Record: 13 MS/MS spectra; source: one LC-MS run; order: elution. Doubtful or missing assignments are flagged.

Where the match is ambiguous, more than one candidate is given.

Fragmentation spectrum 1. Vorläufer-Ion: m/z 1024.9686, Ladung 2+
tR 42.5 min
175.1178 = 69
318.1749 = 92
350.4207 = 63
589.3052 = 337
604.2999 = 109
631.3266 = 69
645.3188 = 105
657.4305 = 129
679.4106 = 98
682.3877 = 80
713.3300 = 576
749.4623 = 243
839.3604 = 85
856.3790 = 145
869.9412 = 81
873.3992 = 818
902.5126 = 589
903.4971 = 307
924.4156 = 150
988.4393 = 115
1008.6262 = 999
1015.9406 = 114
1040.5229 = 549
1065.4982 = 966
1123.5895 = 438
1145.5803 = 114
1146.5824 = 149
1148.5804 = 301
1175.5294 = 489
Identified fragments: {"y3": 318.1749, "y6": 604.2999, "y9": 873.3992, "y10": 988.4393, "b6": 645.3188, "b10": 1175.5294, "y9-NH3": 856.3790, "parent-NH3 2+": 1015.9406}
Ranked matches:
1) KTEQSAWTQDPGDTNANGK picked at isotope +1, probability 90%

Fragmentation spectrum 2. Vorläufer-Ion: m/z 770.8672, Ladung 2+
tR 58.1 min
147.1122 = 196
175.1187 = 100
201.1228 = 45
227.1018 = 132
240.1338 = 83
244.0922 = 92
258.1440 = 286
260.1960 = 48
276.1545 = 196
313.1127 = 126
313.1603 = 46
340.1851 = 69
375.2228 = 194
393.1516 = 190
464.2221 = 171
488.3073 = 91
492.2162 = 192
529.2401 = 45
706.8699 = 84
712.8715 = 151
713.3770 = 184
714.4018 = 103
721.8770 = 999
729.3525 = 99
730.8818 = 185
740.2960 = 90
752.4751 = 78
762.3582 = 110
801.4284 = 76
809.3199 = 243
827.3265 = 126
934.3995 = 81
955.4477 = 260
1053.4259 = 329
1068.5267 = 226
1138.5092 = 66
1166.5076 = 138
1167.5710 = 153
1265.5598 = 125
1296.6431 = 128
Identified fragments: {"y1": 147.1122, "y2": 276.1545, "y3": 375.2228, "y4": 488.3073, "y6": 714.4018, "y7": 801.4284, "b6": 740.2960, "b7": 827.3265, "b9": 1053.4259, "b10": 1166.5076, "y2-H2O": 258.1440, "b3-H3PO4": 313.1603, "b5-H3PO4": 529.2401, "b7-H3PO4": 729.3525, "b7-H2O": 809.3199, "b9-H3PO4": 955.4477, "b10-H3PO4": 1068.5267, "b12-H3PO4": 1296.6431, "a10": 1138.5092, "parent-H3PO4 2+": 721.8770, "parent-NH3 2+": 762.3582, "internal-LS": 201.1228, "internal-PE": 227.1018, "internal-PEI": 340.1851}
Ranked matches:
1) RSS[Phospho]SELSPEIVEK, probability 45%
2) RS[Phospho]SSELSPEIVEK, probability 30%
3) RSSS[Phospho]ELSPEIVEK, probability 20%

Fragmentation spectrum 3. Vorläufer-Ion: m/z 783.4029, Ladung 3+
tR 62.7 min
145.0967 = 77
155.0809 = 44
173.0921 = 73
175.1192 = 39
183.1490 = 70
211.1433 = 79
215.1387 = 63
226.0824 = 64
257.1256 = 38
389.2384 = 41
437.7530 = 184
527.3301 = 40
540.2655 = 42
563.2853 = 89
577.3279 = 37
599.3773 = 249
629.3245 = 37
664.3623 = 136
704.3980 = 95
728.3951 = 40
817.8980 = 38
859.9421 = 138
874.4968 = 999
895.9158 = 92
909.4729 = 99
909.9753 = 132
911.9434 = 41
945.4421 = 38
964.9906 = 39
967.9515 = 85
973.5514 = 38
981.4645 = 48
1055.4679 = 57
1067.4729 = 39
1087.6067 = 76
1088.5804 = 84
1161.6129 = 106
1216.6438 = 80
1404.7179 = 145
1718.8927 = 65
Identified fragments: {"y5": 577.3279, "y6": 664.3623, "y8": 874.4968, "y8 2+": 437.7530, "y9": 973.5514, "y10": 1087.6067, "y11": 1216.6438, "y13": 1404.7179, "y16": 1718.8927, "y16 2+": 859.9421, "y17 2+": 909.4729, "b2": 173.0921, "b7": 629.3245, "y18-NH3 2+": 964.9906, "b2-H2O": 155.0809, "a2": 145.0967, "internal-PL-CO": 183.1490, "internal-PL": 211.1433, "internal-GAQ": 257.1256, "y17 2+ iso1": 909.9753}
Ranked matches:
1) ATTGAQVSNLGMENVPLSSTNKK picked at isotope +1, probability 90%

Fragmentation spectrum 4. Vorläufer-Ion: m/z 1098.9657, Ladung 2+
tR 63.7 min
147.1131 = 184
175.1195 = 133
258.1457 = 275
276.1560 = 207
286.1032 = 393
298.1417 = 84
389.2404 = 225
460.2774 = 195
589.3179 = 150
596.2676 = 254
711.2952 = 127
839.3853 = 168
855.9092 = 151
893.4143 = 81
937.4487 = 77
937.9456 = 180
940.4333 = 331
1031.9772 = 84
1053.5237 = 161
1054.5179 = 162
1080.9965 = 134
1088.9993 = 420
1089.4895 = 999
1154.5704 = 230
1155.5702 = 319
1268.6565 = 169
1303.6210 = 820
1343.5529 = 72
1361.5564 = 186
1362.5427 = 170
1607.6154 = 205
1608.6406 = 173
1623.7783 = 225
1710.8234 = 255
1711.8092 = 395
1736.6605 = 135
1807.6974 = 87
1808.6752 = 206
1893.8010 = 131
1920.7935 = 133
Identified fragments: {"y1": 147.1131, "y2": 276.1560, "y3": 389.2404, "y4": 460.2774, "y5": 589.3179, "b13": 1361.5564, "b15": 1607.6154, "b16": 1736.6605, "b17": 1807.6974, "b18": 1920.7935, "y2-H2O": 258.1457, "b3-H2O": 298.1417}
Ranked matches:
1) ESVASGDDRAEEDMDEALEK picked at isotope +1, probability 90%

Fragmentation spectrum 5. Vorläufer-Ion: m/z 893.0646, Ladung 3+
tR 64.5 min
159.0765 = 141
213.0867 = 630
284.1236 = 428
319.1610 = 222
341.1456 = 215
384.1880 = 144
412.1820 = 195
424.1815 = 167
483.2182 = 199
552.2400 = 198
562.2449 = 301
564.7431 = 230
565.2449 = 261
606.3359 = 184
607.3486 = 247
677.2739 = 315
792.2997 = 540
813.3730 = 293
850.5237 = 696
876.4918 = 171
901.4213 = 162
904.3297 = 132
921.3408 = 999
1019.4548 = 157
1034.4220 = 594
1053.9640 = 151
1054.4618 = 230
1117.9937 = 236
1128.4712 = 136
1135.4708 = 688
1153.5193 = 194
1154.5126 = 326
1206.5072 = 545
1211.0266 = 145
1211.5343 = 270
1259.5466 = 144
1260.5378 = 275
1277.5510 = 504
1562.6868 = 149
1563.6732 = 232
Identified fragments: {"y3": 319.1610, "y5": 562.2449, "y6": 677.2739, "y7": 792.2997, "y8": 921.3408, "y9": 1034.4220, "y10": 1135.4708, "y11": 1206.5072, "y12": 1277.5510, "y15": 1562.6868, "y20 2+": 1053.9640, "y22 2+": 1117.9937, "y23 2+": 1153.5193, "y24 2+": 1211.0266, "y25 2+": 1259.5466, "b2": 159.0765, "b5-H2O": 424.1815, "b7-H2O": 552.2400, "b18-NH3 2+": 813.3730, "internal-PD": 213.0867, "internal-PDA": 284.1236, "internal-PDAG": 341.1456, "internal-PDAGA": 412.1820, "internal-PDAGAA": 483.2182, "y20 2+ iso1": 1054.4618, "y24 2+ iso1": 1211.5343}
Ranked matches:
1) GTPDAGAASEEKGDIAATLEDDNEGDK picked at isotope +1, probability 99%

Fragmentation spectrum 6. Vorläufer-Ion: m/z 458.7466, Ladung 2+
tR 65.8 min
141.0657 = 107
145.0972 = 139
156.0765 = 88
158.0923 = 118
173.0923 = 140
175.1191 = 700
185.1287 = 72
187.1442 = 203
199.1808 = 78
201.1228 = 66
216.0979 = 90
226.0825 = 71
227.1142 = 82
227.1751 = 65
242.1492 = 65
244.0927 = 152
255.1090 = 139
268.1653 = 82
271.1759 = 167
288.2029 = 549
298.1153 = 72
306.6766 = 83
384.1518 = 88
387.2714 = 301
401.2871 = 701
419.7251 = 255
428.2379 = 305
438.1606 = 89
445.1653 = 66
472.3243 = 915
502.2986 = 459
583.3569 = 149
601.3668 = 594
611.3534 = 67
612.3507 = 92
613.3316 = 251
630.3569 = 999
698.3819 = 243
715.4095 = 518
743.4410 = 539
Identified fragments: {"y1": 175.1191, "y2": 288.2029, "y3": 401.2871, "y4": 472.3243, "y5": 601.3668, "y6": 715.4095, "b4": 445.1653, "y1-NH3": 158.0923, "y2-NH3": 271.1759, "y5-H2O": 583.3569, "y6-NH3": 698.3819, "b3-H2O": 298.1153, "internal-AL": 185.1287, "internal-LL-CO": 199.1808, "internal-TN": 216.0979, "internal-NE-H2O": 226.0825, "internal-LL": 227.1751, "internal-NE": 244.0927}
Ranked matches:
1) [Carbamyl]-GTNEALLR, probability 90%

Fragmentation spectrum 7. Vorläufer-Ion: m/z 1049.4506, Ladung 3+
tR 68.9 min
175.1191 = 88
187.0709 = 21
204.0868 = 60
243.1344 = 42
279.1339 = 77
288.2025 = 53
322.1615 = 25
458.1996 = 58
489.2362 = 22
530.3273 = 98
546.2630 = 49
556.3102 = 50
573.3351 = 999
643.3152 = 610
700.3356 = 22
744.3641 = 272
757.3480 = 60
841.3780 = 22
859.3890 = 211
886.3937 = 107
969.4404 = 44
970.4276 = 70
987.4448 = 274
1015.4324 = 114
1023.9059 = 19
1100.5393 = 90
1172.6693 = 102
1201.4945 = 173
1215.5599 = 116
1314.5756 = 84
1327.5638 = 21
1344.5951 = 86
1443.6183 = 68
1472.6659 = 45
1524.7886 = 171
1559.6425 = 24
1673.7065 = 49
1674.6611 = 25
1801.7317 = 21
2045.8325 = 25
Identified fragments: {"y1": 175.1191, "y4": 489.2362, "y5": 546.2630, "y6": 643.3152, "y6 2+": 322.1615, "y7": 744.3641, "y8": 859.3890, "y9": 987.4448, "y10": 1100.5393, "y11": 1215.5599, "y12": 1344.5951, "y14": 1472.6659, "b4": 458.1996, "b7": 757.3480, "b8": 886.3937, "b9": 1015.4324, "b11": 1201.4945, "b12": 1314.5756, "b13": 1443.6183, "b17": 1801.7317, "y8-H2O": 841.3780, "y9-H2O": 969.4404, "y9-NH3": 970.4276, "y12-NH3": 1327.5638, "internal-GE": 187.0709, "internal-EL": 243.1344}
Ranked matches:
1) GREDGELEEGELEDDGAEDIQDTPGGQER picked at isotope +1, probability 99%

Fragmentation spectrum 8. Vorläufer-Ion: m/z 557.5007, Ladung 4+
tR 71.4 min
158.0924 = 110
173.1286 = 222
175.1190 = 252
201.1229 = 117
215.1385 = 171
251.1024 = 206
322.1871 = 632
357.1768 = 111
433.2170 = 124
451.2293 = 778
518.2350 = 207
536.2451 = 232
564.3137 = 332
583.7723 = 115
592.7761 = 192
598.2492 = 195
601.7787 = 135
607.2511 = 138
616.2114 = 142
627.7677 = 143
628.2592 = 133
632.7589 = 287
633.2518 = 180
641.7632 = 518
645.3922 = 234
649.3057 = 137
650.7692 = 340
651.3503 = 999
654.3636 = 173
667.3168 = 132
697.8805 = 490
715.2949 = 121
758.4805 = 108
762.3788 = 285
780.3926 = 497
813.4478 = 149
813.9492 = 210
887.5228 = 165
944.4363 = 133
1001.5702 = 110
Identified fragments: {"y1": 175.1190, "y2": 322.1871, "y3": 451.2293, "y4": 564.3137, "y5": 651.3503, "y6": 780.3926, "b10 2+": 607.2511, "b11 2+": 650.7692, "y1-NH3": 158.0924, "y3-H2O": 433.2170, "y6-H2O": 762.3788, "b5-H3PO4": 536.2451, "b5-H2O": 616.2114, "b10-H2O 2+": 598.2492, "b11-H3PO4 2+": 601.7787, "b11-H2O 2+": 641.7632, "b12-H2O 2+": 715.2949, "a2": 215.1385, "internal-LS-CO": 173.1286, "internal-LS": 201.1229, "internal-PPRDNS": 667.3168}
Ranked matches:
1) ELSHS[Phospho]PPRDNSFESLEFR, probability 55%
2) ELS[Phospho]HSPPRDNSFESLEFR, probability 35%

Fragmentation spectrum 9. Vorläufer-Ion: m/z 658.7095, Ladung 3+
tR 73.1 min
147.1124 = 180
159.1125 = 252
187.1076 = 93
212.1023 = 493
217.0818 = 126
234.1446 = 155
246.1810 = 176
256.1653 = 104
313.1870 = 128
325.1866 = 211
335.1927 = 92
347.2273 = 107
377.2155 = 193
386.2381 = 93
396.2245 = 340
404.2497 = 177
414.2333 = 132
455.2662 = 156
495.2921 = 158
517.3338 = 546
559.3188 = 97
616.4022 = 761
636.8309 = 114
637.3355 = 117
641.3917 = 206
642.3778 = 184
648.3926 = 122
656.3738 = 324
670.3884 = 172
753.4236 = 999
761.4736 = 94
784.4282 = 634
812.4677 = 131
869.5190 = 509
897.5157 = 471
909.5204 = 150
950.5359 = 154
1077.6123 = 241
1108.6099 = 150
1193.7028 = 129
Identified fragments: {"y1": 147.1124, "y7": 559.3188, "y8": 656.3738, "y9": 753.4236, "y9 2+": 377.2155, "y12": 1077.6123, "b6": 670.3884, "b7": 784.4282, "b8": 897.5157, "b10": 1108.6099, "y2-NH3": 187.1076, "a8": 869.5190, "internal-PGG": 212.1023, "internal-NIP": 325.1866}
Ranked matches:
1) RILSAENIPNLPPGGGLAGK, probability 90%

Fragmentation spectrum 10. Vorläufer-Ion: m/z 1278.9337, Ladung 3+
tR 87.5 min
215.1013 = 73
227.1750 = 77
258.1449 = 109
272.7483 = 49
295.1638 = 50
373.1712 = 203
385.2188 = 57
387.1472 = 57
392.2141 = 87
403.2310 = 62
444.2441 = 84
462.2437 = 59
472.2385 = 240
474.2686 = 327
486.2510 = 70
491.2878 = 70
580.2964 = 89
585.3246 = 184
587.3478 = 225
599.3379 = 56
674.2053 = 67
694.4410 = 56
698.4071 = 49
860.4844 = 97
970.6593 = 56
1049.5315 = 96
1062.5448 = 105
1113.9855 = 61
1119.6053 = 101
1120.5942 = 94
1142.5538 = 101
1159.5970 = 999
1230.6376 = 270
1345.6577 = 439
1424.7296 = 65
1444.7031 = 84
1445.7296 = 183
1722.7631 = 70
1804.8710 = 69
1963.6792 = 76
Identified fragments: {"y3": 403.2310, "y4": 474.2686, "y5": 587.3478, "y8": 860.4844, "y10": 1062.5448, "y11": 1159.5970, "y11 2+": 580.2964, "y12": 1230.6376, "y13": 1345.6577, "y14": 1444.7031, "b2": 215.1013, "b4": 373.1712, "b5": 472.2385, "b6": 585.3246, "b7": 698.4071, "b11": 1142.5538, "y2-NH3": 258.1449, "y3-H2O": 385.2188, "y32-NH3 2+": 1722.7631, "a5": 444.2441, "internal-IL": 227.1750, "internal-PSDS": 387.1472}
Ranked matches:
1) VDTGVILEEGELKDDGEDSEMQVDAPSDSSVIAQQK picked at isotope +1, probability 90%

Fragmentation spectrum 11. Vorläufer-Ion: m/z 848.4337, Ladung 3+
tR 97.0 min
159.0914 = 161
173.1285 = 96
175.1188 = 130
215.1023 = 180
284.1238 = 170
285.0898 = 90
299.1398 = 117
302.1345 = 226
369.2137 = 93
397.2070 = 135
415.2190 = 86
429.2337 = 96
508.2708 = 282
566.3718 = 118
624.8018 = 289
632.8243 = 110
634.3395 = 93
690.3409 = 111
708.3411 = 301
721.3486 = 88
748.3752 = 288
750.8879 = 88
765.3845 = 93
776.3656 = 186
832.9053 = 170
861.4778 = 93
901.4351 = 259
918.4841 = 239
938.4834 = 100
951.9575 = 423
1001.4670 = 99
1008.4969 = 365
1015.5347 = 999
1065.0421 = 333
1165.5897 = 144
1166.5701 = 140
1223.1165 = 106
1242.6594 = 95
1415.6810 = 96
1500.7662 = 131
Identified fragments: {"y1": 175.1188, "y5": 634.3395, "y6": 748.3752, "y8": 918.4841, "y9": 1015.5347, "y9 2+": 508.2708, "y11": 1242.6594, "y14 2+": 776.3656, "y15 2+": 832.9053, "y16 2+": 901.4351, "y17 2+": 951.9575, "y18 2+": 1008.4969, "y19 2+": 1065.0421, "b2": 215.1023, "b3": 302.1345, "b4": 415.2190, "b13": 1415.6810, "b13 2+": 708.3411, "b3-H2O": 284.1238, "b4-H2O": 397.2070, "internal-DSIL": 429.2337}
Ranked matches:
1) VDSILLTHIGDDNLPGINSMLQR + a sodium ion in place of a proton (+21.982 Da) (site open), probability 90%

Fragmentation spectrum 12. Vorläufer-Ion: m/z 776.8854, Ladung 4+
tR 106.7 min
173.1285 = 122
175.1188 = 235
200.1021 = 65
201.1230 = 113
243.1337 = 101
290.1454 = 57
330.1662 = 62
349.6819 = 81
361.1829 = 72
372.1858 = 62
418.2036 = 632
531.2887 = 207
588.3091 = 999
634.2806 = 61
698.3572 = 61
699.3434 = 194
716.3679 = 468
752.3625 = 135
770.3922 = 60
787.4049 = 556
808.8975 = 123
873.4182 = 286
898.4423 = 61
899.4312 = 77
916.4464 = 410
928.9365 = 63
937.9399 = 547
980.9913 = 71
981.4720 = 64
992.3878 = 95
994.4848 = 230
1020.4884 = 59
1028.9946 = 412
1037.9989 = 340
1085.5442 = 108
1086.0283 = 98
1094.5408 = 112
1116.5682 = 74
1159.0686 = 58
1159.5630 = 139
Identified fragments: {"y1": 175.1188, "y2": 290.1454, "y3": 361.1829, "y4": 418.2036, "y5": 531.2887, "y6": 588.3091, "y7": 716.3679, "y8": 787.4049, "y9": 916.4464, "y11": 1116.5682, "b3": 372.1858, "b5": 634.2806, "b8": 992.3878, "b12 2+": 752.3625, "b13 2+": 808.8975, "b14 2+": 873.4182, "b15 2+": 937.9399, "b16 2+": 994.4848, "b17 2+": 1037.9989, "b18 2+": 1094.5408, "b19 2+": 1159.0686, "y7-H2O": 698.3572, "y7-NH3": 699.3434, "y7-H2O 2+": 349.6819, "y9-H2O": 898.4423, "b15-H2O 2+": 928.9365, "b17-H2O 2+": 1028.9946, "b18-H2O 2+": 1085.5442, "b18-NH3 2+": 1086.0283, "internal-LS-CO": 173.1285, "internal-AQ": 200.1021, "internal-LS": 201.1230, "internal-EL": 243.1337, "internal-ELS": 330.1662, "b19 2+ iso1": 1159.5630}
Ranked matches:
1) KQDFDENDILRELEELSLEAQGIGADR picked at isotope +1, probability 99%

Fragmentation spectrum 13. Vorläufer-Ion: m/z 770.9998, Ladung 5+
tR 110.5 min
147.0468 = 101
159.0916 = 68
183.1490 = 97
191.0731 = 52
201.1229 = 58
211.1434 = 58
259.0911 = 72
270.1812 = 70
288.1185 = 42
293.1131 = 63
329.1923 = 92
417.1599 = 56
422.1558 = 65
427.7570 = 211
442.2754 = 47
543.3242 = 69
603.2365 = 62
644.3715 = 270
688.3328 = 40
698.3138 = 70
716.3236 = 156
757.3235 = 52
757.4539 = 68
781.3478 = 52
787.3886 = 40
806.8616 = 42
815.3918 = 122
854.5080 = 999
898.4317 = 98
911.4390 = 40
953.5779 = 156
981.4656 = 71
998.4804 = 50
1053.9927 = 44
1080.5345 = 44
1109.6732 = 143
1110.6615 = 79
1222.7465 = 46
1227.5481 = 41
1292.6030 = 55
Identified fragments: {"y3": 329.1923, "y4": 442.2754, "y5": 543.3242, "y6": 644.3715, "y7": 757.4539, "y8": 854.5080, "y8 2+": 427.7570, "y9": 953.5779, "y11": 1109.6732, "y12": 1222.7465, "b3": 288.1185, "b4": 417.1599, "b5": 603.2365, "b6": 716.3236, "b7": 815.3918, "b16 2+": 898.4317, "b19 2+": 1053.9927, "b6-H2O": 698.3138, "a6": 688.3328, "internal-PI-CO": 183.1490, "internal-VT": 201.1229, "internal-PI": 211.1434, "internal-EE": 259.0911, "internal-VLG": 270.1812, "internal-YE": 293.1131, "internal-YEE": 422.1558, "imm(W)": 159.0916}
Ranked matches:
1) TGEEWLVTVQDTEAHVPDVYEEVLGVVPITTLGPR picked at isotope +2, probability 90%

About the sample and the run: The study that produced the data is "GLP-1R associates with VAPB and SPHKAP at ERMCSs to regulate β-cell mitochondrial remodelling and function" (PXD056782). organism=Rattus norvegicus. Anti-FLAG bead pull-down of SNAP/FLAG-hGLP-1R from INS-1 832/3 lysates; on-bead trypsin digestion in 1 M urea, C18 desalting; nano-LC on 75 cm C18 column, 90 min gradient; Q Exactive positive-mode DDA top-12 HCD. Sample details: material: beta cell line (insulinoma cells); extract: anti-FLAG co-immunoprecipitate, on-bead tryptic digest. Proteins were subjected to digestion with trypsin. Acquisition details: instrument Q Exactive, fragmentation HCD.